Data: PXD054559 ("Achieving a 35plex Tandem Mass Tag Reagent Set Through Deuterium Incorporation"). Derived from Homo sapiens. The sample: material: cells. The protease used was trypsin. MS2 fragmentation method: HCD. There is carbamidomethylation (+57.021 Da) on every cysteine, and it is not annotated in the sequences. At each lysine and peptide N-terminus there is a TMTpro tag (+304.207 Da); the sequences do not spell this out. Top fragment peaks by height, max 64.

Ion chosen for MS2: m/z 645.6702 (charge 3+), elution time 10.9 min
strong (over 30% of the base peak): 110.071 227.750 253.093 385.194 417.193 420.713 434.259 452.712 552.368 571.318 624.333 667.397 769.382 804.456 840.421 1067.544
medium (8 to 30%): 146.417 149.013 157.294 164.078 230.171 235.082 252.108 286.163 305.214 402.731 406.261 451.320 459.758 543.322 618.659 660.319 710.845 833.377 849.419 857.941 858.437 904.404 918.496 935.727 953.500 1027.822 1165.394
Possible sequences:
- EHM(ox)DAINHDTK (confidence 99%)
Modified residues: oxidation on M3 | Mass error: +3.9 ppm | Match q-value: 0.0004 | Species: Homo sapiens | Neutral mass: 1933.989 Da
Annotated peaks: 110.071 = H immonium, 252.108 = int(NH), 253.093 = int(HD), 286.163 = b2(2+), 305.214 = intact tag, 402.731 = y4(2+), 406.261 = a1, 417.193 = b4(2+), 434.259 = b1, 451.320 = y1, 452.712 = b5(2+), 459.758 = y5(2+), 543.322 = a2, 552.368 = y2, 571.318 = b2, 624.333 = p-CH4SO(3+), 667.397 = y3, 769.382 = b4-CH4SO, 804.456 = y4, 833.377 = b4, 840.421 = b5-CH4SO, 904.404 = b5, 918.496 = y5, 953.500 = b6-CH4SO, 1067.544 = b7-CH4SO